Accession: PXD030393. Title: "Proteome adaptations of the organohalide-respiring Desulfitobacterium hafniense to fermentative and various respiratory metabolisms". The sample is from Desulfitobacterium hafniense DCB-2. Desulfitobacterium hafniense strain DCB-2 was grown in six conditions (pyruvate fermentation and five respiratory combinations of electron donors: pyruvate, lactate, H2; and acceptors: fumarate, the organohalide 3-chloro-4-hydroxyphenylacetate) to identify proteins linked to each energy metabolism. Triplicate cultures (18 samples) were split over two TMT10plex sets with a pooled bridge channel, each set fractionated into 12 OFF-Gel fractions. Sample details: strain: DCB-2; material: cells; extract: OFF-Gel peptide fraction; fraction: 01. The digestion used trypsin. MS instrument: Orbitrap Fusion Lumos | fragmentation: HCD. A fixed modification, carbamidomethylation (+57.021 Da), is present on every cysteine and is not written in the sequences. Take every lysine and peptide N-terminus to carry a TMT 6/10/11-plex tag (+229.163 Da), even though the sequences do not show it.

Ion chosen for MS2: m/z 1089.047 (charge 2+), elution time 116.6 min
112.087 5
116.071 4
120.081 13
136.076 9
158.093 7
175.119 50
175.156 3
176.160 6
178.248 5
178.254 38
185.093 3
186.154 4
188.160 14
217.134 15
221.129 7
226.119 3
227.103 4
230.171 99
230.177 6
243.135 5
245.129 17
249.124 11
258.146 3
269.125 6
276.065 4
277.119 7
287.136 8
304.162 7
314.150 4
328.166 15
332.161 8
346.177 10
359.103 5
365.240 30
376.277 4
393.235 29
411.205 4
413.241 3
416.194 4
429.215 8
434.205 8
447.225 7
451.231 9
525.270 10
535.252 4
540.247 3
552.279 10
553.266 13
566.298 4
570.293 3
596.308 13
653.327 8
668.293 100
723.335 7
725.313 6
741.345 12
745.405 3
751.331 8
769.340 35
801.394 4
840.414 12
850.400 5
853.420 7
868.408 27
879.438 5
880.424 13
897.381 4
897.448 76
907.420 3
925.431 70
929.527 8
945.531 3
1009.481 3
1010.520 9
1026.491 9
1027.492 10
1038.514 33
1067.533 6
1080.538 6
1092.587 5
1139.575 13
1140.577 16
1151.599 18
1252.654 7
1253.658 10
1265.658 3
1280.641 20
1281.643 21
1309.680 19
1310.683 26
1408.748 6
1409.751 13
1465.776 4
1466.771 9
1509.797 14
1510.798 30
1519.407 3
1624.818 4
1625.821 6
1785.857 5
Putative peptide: YCDTVGILEPFTTFER (0.99)
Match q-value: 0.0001
Taxon: Desulfitobacterium hafniense
Measured neutral mass: 2176.079 Da
Fragment annotation:
112.087 imm. R-NH3
120.081 imm. F
136.076 imm. Y
158.093 y_1-NH3+
175.119 y_1+
217.134 internal-PF-CO
221.129 internal-FT-CO
227.103 internal-EP
230.171 intact tag
243.135 internal-LE
245.129 internal-PF
249.124 internal-FT
258.146 internal-TVG
276.065 internal-CD
277.119 internal-FE
287.136 y_2-NH3+
304.162 y_2+
328.166 internal-PFT-H2O
346.177 internal-PFT
365.240 a_1+
393.235 b_1+
413.241 internal-GILE
434.205 y_3-NH3+
447.225 internal-PFTT
451.231 y_3+
525.270 a_2+
535.252 b_2-H2O+
552.279 y_4+
553.266 b_2+
570.293 y_9++
653.327 y_5+
668.293 b_3+
723.335 internal-PFTTFE
741.345 a_4+
751.331 b_4-H2O+
769.340 b_4+
840.414 a_5+
850.400 b_5-H2O+
868.408 b_5+
879.438 y_7-H2O+
880.424 y_7-NH3+
897.448 y_7+
907.420 b_6-H2O+
925.431 b_6+
1010.520 a_7+
1026.491 y_8+
1027.492 y_8+ isotope
1038.514 b_7+
1080.538 prec-NH3++
1139.575 y_9+
1140.577 y_9+ isotope
1151.599 b_8+
1252.654 y_10+
1253.658 y_10+ isotope
1280.641 b_9+
1281.643 b_9+ isotope
1309.680 y_11+
1310.683 y_11+ isotope
1408.748 y_12+
1509.797 y_13+
1624.818 y_14+
1625.821 b_12+